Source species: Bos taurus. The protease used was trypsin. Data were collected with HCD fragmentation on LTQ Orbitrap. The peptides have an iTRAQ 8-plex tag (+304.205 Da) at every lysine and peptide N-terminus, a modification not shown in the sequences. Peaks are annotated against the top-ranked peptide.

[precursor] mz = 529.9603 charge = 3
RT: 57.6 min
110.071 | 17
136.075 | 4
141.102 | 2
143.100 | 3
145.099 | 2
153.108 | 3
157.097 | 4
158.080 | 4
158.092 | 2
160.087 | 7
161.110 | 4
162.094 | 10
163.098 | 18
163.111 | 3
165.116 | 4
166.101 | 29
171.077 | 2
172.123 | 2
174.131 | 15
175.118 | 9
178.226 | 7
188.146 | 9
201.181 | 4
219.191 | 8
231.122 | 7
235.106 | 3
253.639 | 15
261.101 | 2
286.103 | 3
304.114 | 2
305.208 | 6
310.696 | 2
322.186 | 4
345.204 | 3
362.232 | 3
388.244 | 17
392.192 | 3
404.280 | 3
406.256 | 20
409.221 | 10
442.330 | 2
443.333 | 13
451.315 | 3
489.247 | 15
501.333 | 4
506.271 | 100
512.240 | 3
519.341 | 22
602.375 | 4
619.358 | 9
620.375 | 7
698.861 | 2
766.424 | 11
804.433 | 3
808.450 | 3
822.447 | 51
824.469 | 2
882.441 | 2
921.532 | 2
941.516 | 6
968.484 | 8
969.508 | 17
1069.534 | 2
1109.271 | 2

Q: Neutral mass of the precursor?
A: The neutral mass is 1586.859 Da, from (m/z − 1.00728) × 3.

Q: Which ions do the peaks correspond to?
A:
y1-NH3	158.092
y1	175.118
int SF	235.106
y4 2+	253.639
int TSD-H2O	286.103
int TSD	304.114
y2	322.186
y3-NH3	392.192
b1	406.256
y3	409.221
y4-NH3	489.247
b2-H2O	501.333
y4	506.271
b2	519.341
b3-H2O	602.375
y5	619.358
y6	766.424
b5-H2O	804.433
b5	822.447
a6	941.516
y8	968.484
b6	969.508
y9	1069.534

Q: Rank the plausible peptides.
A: TITSDFIPSFR
ID confidence: confident

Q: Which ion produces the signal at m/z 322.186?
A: Assignment for m/z 322.186: y2, i.e. the last 2 residues (FR), charge 1+.

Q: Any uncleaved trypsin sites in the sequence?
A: No.

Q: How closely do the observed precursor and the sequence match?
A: theoretical_mz=529.9610; error=-1.3 ppm.